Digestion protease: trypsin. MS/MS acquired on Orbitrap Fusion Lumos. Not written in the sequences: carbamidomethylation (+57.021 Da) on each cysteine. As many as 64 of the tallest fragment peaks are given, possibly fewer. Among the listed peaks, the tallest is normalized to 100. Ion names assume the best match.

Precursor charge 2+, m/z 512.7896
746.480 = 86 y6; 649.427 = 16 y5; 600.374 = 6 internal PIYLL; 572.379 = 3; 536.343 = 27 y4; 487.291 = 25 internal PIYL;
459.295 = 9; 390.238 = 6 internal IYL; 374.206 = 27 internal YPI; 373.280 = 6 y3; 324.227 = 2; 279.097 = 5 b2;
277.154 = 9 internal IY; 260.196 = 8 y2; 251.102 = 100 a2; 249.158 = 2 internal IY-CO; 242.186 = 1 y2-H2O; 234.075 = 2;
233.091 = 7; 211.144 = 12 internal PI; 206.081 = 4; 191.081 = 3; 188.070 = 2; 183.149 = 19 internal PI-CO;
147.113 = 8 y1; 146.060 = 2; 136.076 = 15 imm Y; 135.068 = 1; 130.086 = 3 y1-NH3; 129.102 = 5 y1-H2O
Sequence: DYPIYLLK (prob. 0.99)
PTMs: none
Elemental formula: C51H77N9O13
Monoisotopic mass: 1023.5641 Da
Mass error: +0.5 ppm
Intensity explained: 92%
Backbone bonds with an ion: 6 of 7
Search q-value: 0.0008
Precursor neutral mass: 1023.565 Da